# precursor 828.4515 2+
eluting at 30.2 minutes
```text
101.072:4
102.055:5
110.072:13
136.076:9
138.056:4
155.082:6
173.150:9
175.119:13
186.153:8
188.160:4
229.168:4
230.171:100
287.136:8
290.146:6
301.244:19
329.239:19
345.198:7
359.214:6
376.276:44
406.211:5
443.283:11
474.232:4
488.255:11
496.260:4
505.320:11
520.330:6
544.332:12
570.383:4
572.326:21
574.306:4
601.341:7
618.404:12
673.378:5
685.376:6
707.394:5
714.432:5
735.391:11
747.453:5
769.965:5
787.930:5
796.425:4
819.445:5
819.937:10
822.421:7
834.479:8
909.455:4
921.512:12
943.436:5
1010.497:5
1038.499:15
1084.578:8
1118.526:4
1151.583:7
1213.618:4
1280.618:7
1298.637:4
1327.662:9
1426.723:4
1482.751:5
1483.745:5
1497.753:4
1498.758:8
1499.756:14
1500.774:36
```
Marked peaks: 376.276: y1+, 505.320: y2+, 618.404: y3+, 747.453: y4+, 834.479: y5+, 921.512: y6+, 1084.578: y7+, 1213.618: y8+, 1327.662: y9+, 329.239: b1+, 443.283: b2+, 572.326: b3+, 735.391: b4+, 822.421: b5+, 909.455: b6+, 1038.499: b7+, 1151.583: b8+, 1280.618: b9+, 301.244: a1+, 544.332: a3+, 707.394: a4+, 1010.497: a7+, 819.445: p-H2O++, 819.937: p-NH3++, 102.055: immonium E, 136.076: immonium Y, 230.171: tag ion
Interpretation: (tmt)-VNEYSSELEK(tmt) (near certain)
Share of listed intensity explained: 60%; Backbone bonds with an ion: 9 of 9; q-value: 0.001; Protein: Fibrinogen beta chain (FGB, P02675); Taxon: Homo sapiens; Cleavage: one end was not made by the enzyme; Order not fixed by the main ion series: none

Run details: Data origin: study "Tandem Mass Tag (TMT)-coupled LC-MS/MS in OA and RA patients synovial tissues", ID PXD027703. Organism: Homo sapiens. Sample details: run type: fraction series; material: synovial tissue; mixed groups: rheumatoid arthritis pools and osteoarthritis pools; extract: high pH reversed-phase peptide fraction. Digestion enzyme: trypsin. Mass spectrometer Q Exactive, fragmentation HCD.